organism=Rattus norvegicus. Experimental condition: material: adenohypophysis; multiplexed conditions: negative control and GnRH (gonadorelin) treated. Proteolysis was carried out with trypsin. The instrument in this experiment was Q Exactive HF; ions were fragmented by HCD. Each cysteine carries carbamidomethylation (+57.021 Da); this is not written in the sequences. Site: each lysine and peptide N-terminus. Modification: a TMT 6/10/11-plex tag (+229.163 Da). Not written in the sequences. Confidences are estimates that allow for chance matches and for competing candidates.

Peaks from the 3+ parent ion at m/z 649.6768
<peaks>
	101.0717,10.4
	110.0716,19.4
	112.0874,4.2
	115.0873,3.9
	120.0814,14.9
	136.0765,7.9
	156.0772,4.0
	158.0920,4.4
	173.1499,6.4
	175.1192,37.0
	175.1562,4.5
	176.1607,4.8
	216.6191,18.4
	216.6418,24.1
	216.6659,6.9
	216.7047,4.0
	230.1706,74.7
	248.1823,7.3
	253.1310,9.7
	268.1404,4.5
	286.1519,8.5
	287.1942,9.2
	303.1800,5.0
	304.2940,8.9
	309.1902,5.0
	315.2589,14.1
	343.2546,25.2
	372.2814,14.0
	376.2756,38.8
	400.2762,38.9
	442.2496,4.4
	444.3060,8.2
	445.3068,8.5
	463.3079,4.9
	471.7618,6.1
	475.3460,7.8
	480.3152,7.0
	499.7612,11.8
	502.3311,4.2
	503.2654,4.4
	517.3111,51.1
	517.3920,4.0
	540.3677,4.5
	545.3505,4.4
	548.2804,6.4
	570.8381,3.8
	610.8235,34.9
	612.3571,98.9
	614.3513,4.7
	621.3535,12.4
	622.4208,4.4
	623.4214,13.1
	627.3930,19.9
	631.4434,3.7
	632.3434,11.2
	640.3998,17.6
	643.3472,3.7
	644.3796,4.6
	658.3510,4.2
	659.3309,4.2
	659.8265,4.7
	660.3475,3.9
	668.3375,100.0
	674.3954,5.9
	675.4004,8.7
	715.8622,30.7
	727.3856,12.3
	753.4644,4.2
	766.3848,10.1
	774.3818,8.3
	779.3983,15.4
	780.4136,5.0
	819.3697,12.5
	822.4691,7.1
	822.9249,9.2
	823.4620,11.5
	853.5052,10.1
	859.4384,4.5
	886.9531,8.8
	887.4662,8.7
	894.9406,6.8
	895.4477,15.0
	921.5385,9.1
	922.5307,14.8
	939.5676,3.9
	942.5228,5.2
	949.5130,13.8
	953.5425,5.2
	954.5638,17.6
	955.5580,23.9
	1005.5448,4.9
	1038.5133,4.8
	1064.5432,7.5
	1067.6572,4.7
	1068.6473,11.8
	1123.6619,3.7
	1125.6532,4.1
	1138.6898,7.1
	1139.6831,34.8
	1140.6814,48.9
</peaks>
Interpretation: GIPDDRDGLFDTIQR, probability 0.99
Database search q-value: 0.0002
Residues the ladder does not order: P3-D4, G8-L9
Ions assigned: {"immonium Q": 101.0717, "immonium R-17": 112.0874, "immonium F": 120.0814, "y1-17": 158.0920, "y1": 175.1192, "whole tag": 230.1706, "y2-17": 286.1519, "b1": 287.1942, "y2": 303.1800, "a2": 372.2814, "b2": 400.2762, "b6^2": 442.2496, "b7^2": 499.7612, "y4": 517.3111, "y10^2": 610.8235, "b4": 612.3571, "y5": 632.3434, "b10^2": 658.3510, "y11-18^2": 659.3309, "y11-17^2": 659.8265, "y11^2": 668.3375, "b11^2": 715.8622, "b5": 727.3856, "b12^2": 766.3848, "y13^2": 774.3818, "y6": 779.3983, "b13^2": 822.9249, "b14^2": 886.9531, "y8": 949.5130, "b8-17": 1038.5133, "y9": 1064.5432}